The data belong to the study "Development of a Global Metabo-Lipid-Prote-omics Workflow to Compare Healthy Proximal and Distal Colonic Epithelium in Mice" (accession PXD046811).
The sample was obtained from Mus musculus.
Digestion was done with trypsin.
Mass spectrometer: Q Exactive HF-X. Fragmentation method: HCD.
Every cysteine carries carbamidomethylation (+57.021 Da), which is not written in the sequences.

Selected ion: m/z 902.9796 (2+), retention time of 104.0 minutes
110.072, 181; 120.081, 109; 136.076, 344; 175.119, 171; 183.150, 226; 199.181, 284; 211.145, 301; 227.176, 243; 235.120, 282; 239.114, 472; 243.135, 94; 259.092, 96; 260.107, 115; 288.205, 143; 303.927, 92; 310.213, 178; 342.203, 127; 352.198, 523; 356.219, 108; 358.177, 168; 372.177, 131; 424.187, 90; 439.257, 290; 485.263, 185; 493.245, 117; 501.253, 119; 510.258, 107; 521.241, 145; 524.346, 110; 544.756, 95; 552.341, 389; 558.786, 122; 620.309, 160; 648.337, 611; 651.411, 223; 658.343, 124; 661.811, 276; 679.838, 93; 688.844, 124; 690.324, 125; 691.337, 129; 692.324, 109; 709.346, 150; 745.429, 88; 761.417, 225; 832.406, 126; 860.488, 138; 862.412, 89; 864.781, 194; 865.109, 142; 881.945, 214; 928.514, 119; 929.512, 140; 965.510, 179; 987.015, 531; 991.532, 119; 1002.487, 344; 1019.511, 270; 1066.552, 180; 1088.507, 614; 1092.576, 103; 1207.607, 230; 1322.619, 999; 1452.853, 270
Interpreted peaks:
- 648.337: y5
- 761.417: y6 +L
- 860.488: y7 +V
- 991.532: y8 +M
- 1092.576: y9 +T
- 1207.607: y10 +D
- 227.176: b2 +IL
- 356.219: b3 +E
- 485.263: b4 +E
- 199.181: a2
- 120.081: immonium F
Peptide candidates:
1. ILEEIDTMVLPEQFK (confidence 99%)
Molecular formula: C82H133N17O26S; Theoretical neutral mass: 1803.9328 Da; Precursor error: +6.5 ppm; Intensity explained: 17%; Source protein: BAG family molecular chaperone regulator 1 (Bag1, Q60739); Position in protein: 298-312; Precursor neutral mass: 1803.945 Da; Stretches of unproven order: P11-K15